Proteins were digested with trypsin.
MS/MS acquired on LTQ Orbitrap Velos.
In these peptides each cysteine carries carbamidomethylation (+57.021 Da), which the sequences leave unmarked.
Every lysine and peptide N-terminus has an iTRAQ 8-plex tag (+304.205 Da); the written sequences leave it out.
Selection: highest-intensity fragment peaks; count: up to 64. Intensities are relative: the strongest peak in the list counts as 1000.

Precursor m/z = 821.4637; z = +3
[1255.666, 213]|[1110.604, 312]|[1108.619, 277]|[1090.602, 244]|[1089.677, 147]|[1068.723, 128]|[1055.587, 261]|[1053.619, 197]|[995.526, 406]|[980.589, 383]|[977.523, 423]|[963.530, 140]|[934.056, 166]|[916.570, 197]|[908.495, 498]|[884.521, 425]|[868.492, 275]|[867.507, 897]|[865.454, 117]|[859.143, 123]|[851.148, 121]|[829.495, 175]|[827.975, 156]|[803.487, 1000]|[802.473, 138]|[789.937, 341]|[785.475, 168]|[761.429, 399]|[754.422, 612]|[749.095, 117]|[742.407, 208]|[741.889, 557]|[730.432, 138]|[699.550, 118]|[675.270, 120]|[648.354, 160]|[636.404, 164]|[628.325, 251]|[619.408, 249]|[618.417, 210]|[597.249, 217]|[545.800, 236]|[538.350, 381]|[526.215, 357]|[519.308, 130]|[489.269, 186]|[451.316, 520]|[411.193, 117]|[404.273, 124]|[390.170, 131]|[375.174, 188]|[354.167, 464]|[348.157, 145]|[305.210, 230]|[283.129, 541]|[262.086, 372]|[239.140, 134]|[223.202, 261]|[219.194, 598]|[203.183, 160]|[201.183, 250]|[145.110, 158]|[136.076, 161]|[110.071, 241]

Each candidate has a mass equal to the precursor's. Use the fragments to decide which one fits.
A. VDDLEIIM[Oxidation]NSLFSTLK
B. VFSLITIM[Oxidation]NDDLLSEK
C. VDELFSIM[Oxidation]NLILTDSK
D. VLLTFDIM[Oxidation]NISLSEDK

C. The counts of b and y ions that match are 3 for A, 2 for B, 13 for C and 2 for D.

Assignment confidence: 99%
Peaks accounted for: y1 451.316, y2 538.350, y4 754.422, y5 867.507, y6 980.589, b1 404.273, b2 519.308, b3 648.354, b4 761.429, b5 908.495, b6 995.526, b7 1108.619, b8 1255.666, y14-H2O++ 963.530, b6-H2O 977.523, b7-H2O 1090.602, int(SIM[Oxidation]) 348.157, intact tag 305.210